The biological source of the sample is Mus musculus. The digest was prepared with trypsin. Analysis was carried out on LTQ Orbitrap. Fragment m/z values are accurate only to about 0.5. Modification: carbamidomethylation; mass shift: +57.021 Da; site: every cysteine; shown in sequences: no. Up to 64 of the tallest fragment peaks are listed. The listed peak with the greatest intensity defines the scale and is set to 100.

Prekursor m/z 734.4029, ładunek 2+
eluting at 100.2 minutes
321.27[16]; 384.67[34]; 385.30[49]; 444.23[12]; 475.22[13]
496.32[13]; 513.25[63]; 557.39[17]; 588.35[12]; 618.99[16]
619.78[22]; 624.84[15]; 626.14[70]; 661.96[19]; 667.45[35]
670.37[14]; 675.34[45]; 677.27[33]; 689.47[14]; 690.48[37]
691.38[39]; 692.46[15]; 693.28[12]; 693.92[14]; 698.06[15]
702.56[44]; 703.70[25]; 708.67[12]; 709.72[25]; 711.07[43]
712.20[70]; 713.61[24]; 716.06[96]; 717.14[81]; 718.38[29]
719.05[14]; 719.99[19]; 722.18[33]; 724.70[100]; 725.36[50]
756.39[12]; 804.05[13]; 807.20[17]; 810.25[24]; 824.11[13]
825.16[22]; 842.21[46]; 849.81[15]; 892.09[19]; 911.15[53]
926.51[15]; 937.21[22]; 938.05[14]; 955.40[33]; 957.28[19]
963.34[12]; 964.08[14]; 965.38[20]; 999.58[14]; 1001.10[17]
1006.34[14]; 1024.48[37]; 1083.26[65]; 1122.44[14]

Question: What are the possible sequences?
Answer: SNEILTAIIQGM(+15.99)R(+6.02) (prob. 0.99)

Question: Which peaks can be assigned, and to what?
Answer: y4+ (513.25), y5+ (626.14), y7+ (810.25), y8+ (911.15), y9+ (1024.48), b4+ (444.23), b8+ (842.21), b9+ (955.40), b10+ (1083.26), b11-H2O+ (1122.44), precursor-H2O++ (725.36)